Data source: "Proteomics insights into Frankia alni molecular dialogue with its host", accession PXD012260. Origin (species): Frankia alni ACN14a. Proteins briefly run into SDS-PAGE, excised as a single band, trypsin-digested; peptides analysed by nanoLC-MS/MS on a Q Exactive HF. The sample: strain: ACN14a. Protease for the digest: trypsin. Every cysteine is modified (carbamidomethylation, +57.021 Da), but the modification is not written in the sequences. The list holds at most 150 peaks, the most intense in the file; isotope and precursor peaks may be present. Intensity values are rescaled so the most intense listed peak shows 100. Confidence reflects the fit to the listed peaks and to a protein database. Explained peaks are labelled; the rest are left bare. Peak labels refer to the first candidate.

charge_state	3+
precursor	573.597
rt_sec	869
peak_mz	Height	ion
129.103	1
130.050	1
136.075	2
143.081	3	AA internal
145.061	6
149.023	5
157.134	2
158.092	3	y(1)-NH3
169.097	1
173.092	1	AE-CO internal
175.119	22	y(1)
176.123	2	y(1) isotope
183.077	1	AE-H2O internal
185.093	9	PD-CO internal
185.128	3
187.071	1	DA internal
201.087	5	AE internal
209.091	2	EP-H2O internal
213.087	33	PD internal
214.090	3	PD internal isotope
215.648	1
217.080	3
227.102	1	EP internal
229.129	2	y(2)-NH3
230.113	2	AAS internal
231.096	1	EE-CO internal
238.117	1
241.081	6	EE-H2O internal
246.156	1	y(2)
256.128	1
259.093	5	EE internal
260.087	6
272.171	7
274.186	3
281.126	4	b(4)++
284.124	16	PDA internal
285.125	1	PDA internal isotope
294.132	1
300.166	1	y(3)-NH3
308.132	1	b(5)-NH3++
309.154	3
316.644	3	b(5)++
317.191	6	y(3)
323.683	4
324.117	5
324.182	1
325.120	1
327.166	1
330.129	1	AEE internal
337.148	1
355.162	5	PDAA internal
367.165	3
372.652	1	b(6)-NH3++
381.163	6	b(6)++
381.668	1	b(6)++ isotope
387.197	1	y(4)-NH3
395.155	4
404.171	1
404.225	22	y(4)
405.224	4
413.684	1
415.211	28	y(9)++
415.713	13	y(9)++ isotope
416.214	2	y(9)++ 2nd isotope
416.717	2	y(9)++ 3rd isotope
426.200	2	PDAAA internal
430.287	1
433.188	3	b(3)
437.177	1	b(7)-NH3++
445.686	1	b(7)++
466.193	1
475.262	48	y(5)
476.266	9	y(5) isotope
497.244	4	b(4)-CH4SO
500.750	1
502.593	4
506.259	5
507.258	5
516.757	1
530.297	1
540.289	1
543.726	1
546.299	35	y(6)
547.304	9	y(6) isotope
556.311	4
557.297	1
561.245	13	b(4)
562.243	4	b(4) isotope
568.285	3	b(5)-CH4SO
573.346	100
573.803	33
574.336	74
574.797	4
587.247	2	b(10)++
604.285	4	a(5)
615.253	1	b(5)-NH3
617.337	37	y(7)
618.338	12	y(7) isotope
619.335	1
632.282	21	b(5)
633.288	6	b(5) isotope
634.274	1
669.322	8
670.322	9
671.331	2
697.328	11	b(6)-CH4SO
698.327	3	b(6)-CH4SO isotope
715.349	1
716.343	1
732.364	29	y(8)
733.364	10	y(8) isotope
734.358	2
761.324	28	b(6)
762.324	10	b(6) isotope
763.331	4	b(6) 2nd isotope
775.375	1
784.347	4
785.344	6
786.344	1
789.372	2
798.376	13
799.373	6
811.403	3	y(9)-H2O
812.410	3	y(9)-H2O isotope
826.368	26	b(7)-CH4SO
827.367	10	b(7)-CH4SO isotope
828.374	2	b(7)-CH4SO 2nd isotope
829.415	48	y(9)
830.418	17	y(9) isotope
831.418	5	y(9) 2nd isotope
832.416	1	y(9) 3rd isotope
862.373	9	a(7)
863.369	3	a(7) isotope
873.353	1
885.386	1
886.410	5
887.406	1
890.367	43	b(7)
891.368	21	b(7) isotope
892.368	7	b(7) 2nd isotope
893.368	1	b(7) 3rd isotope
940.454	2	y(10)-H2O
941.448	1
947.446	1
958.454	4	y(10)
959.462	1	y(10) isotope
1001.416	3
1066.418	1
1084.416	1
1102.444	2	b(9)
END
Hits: {"M[+15.9949]REQAEEPDAAASAAR": "almost certain"}
Elemental formula: C67H111N23O28S | Monoisotopic mass: 1717.7690 Da | Share of listed intensity explained: 65% | Cleavages seen: 13 of 15 | Observed mass: 1717.769 Da
Another precursor seems to contribute: SGDTDYTTER, charge 2, m/z 572.74; its peaks: 145.061 [b(2)] | 260.087 [b(3)] | 506.259 [y(4)] | 669.322 [y(5)] | 784.347 [y(6)]